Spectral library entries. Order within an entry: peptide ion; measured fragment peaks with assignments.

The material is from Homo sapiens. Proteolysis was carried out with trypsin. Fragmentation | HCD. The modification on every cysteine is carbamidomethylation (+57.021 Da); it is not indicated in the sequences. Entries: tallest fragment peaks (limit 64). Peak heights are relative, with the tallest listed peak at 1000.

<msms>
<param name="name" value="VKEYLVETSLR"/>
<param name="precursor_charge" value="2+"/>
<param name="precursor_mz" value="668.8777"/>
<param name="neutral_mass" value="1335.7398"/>
<mz>110.072 120.081 125.908 125.918 125.932 125.936 125.949 125.960 125.980 125.989 125.999 126.005 126.014 126.020 126.027 129.102 133.127 136.076 137.116 147.112 157.097 175.119 183.149 185.128 195.113 198.556 198.566 211.144 219.149 228.170 240.134 247.144 249.159 258.144 260.196 265.118 268.129 271.176 277.154 286.139 288.203 293.112 339.202 357.213 359.027 375.234 388.186 406.197 410.207 421.207 423.260 449.203 459.254 476.283 534.288 605.323 610.335 619.342 633.359 704.393 817.477 980.540 1091.572 1109.582</mz>
<intensity>60 41 19 19 24 16 30 17 18 25 32 22 22 17 32 1000 33 70 50 16 16 94 38 19 35 40 23 26 15 137 72 36 17 24 20 26 27 15 22 99 18 30 33 131 17 28 18 25 35 24 19 61 23 111 22 169 14 84 29 272 271 405 65 670</intensity>
<ion>"" "" "" "" "" "" "" "" "" "" "" "" "" "" "" "" "" "Y immonium" "" "" "" "y1" "" "" "" "" "" "b2-NH3" "" "b2" "internal KE-H2O" "" "internal YL-CO" "internal KE" "" "internal EY-CO" "" "y2-NH3" "internal YL" "" "y2" "internal EY" "b3-H2O" "b3" "" "y3" "internal EYL-H2O" "internal EYL" "" "internal KEY" "" "" "y4-NH3" "y4" "internal KEYL" "y5" "y10-H2O(2+)" "y10(2+)" "b5" "y6" "y7" "y8" "y9-H2O" "y9"</ion>
</msms>
Conf.: 0.99